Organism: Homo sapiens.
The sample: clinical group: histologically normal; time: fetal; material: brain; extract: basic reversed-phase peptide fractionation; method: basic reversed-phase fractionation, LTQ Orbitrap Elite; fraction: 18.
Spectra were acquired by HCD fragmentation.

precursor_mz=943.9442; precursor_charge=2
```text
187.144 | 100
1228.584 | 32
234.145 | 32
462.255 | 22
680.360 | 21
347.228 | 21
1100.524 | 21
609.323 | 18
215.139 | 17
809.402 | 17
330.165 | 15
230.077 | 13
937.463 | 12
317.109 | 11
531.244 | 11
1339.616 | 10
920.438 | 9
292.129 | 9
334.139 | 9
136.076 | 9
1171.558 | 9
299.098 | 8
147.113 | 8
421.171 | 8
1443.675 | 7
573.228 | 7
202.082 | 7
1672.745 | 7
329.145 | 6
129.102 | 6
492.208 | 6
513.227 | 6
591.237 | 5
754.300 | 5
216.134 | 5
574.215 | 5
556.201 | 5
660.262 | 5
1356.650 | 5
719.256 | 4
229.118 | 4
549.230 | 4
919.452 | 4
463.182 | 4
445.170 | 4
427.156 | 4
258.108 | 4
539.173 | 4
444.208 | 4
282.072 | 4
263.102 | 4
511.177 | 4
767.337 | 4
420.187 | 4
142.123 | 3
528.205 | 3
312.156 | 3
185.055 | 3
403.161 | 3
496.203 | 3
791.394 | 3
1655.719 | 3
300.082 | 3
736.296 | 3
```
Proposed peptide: TIDNSQGAYQEAFDISK, probability 99%
Modified residues: none; Formula: C81H123N21O31; Monoisotopic mass: 1885.8694 Da; Error: +2.4 ppm; From protein: 14-3-3 protein theta (YWHAQ, P27348); Protein positions: 141-157; Protein's organism: Homo sapiens; Residues whose order the peaks leave open: T1-I2
Matched peaks: 147.113 -> y1, 234.145 -> y2, 347.228 -> y3, 462.255 -> y4, 609.323 -> y5, 680.360 -> y6, 809.402 -> y7, 937.463 -> y8, 1100.524 -> y9, 1171.558 -> y10, 1228.584 -> y11, 1356.650 -> y12, 1443.675 -> y13, 1672.745 -> y15, 215.139 -> b2, 330.165 -> b3, 444.208 -> b4, 531.244 -> b5, 129.102 -> y1-H2O, 216.134 -> y2-H2O, 791.394 -> y7-H2O, 919.452 -> y8-H2O, 920.438 -> y8-NH3, 1339.616 -> y12-NH3, 1655.719 -> y15-NH3, 312.156 -> b3-H2O, 513.227 -> b5-H2O, 187.144 -> a2, 202.082 -> int NS, 229.118 -> int ID, 230.077 -> int DN, 258.108 -> int QE, 263.102 -> int FD, 292.129 -> int YQ, 299.098 -> int DNS-H2O, 317.109 -> int DNS, 329.145 -> int QEA, 334.139 -> int AFD, 403.161 -> int YQE-H2O, 420.187 -> int QGAY, 421.171 -> int YQE, 445.170 -> int DNSQ, 463.182 -> int EAFD, 492.208 -> int AYQE, 136.076 -> imm Y